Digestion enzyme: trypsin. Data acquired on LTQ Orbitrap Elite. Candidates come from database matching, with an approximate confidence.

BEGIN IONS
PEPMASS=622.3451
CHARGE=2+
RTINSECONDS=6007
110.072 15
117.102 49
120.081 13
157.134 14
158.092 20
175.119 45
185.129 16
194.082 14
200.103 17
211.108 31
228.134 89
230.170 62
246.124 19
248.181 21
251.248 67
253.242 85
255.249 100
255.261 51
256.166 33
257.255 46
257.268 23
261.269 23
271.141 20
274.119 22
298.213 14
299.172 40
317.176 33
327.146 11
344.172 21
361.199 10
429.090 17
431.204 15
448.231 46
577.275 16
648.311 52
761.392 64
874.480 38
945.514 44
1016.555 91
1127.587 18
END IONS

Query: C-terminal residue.
Arginine (R)

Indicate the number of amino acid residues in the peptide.
11 residues long.

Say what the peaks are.
| m/z | ion |
|---|---|
| 175.119 | y1 |
| 361.199 | y2 |
| 448.231 | y3 |
| 577.275 | y4 |
| 648.311 | y5 |
| 761.392 | y6 |
| 874.480 | y7 |
| 945.514 | y8 |
| 1016.555 | y9 |
| 228.134 | b2 |
| 299.172 | b3 |
| 158.092 | y1-NH3 |
| 344.172 | y2-NH3 |
| 431.204 | y3-NH3 |
| 1127.587 | y10-NH3 |
| 211.108 | b2-NH3 |
| 157.134 | internal AI-CO |
| 185.129 | internal AI |
| 200.103 | internal QA |
| 246.124 | internal SW-CO |
| 256.166 | internal AAI |
| 271.141 | internal QAA |
| 274.119 | internal SW |
| 298.213 | internal AII |

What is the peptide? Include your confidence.
VQAAIIAESWR (almost certain)

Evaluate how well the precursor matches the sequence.
Error in ppm: +2.9 (calculated m/z 622.3433).

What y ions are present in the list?
y1, y2, y3, y4, y5, y6, y7, y8 and y9.

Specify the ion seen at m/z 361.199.
Identity of m/z 361.199: y2 - the last 2 residues (WR), charge 1+.